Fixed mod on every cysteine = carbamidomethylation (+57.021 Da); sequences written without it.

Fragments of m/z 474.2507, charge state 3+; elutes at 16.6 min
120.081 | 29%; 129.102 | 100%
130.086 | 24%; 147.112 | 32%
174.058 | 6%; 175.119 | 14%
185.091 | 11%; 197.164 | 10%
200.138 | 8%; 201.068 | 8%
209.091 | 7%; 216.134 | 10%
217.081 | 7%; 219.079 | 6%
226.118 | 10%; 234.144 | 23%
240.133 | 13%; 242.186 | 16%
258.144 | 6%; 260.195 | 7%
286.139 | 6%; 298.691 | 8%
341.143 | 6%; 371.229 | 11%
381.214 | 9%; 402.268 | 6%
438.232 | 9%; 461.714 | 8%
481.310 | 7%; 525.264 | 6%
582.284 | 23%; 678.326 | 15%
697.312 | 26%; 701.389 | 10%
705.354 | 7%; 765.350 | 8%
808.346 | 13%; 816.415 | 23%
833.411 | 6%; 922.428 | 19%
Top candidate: KLKEPQDGSGFSK (firm, 99%)
PTMs: none; Molecular formula: C62H101N17O21; Monoisotopic mass: 1419.7358 Da; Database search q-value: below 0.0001; Measured neutral mass: 1419.730 Da
Assigned peaks:
immonium F 120.081
y1-H2O 129.102
y1-NH3 130.086
y1 147.112
y2-H2O 216.134
internal-PQ 226.118
y2 234.144
internal-KE-H2O 240.133
b2 242.186
internal-KE 258.144
b5++ 298.691
internal-PQD 341.143
internal-LKE 371.229
y3 381.214
y4 438.232
y9++ 461.714
b4-H2O 481.310
y5 525.264
y6 582.284
y7 697.312
y8-NH3 808.346
y9 922.428

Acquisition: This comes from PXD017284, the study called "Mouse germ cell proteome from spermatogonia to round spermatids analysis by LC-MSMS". The biological material was derived from Mus musculus. Proteomic profiling of mouse male germ cells isolated at nine sub-stages of spermatogenesis, from spermatogonia through meiosis to round spermatids. Each sample's peptides were split into five high-pH fractions and each fraction was analysed three times. Sample details: material: male germ cells; time: round spermatids; fraction: fraction 1. Protease for the digest: trypsin. Setup: Q Exactive HF, HCD.